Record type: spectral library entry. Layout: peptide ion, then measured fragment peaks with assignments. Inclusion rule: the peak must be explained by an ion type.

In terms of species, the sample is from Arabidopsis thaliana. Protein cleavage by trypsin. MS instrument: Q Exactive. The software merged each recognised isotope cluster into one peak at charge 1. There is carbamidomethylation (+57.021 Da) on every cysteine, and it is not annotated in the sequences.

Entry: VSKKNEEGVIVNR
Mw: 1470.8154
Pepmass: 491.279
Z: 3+
productMz: [159.113, 175.120, 289.164, 388.228, 501.315, 579.314, 657.404, 686.884, 872.451, 1029.542]
i: [90, 176, 123, 557, 999, 115, 361, 241, 205, 109]
ann: ["a2", "y1", "y2", "y3", "y4", "y10++", "y6", "y12++", "b8", "y9"]
Confidence in the match: 99%